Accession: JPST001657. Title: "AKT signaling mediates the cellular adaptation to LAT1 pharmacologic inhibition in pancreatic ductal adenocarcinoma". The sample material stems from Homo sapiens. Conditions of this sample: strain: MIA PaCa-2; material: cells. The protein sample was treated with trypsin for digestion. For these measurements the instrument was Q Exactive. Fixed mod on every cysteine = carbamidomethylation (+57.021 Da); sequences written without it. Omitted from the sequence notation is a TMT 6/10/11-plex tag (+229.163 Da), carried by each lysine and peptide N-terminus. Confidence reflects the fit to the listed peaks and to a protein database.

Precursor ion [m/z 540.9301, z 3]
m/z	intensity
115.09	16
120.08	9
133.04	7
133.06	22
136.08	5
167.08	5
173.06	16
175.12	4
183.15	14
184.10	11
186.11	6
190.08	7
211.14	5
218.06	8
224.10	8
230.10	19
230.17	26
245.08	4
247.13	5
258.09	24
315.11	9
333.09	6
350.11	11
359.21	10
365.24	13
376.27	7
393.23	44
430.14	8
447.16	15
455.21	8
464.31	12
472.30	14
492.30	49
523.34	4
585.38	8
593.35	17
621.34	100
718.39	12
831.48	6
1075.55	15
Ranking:
  YVEPIEDVPCGN, probability 99%
Mods: only the fixed ones; Precursor mass error: -1.2 ppm; Intensity explained: 82%; Bond coverage: 10 of 11; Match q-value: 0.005; Specificity: one end was not made by the enzyme
Fragment assignments:
115.09	16	?
120.08	9	?
133.04	7	Imm-C(cam)
133.06	22	y1
136.08	5	Imm-Y
167.08	5	?
173.06	16	y2-NH3
175.12	4	?
183.15	14	int PI-CO
184.10	11	?
186.11	6	?
190.08	7	y2
211.14	5	int PI
218.06	8	int CG
224.10	8	?
230.10	19	int PC-CO
230.17	26	cleaved tag
245.08	4	int ED
247.13	5	?
258.09	24	int PC
315.11	9	int PCG
333.09	6	y3-NH3
350.11	11	y3
359.21	10	?
365.24	13	a1
376.27	7	?
393.23	44	b1
430.14	8	y4-NH3
447.16	15	y4
455.21	8	int PIED
464.31	12	a2
472.30	14	?
492.30	49	b2
523.34	4	?
585.38	8	?
593.35	17	a3
621.34	100	b3
718.39	12	b4
831.48	6	b5
1075.55	15	b7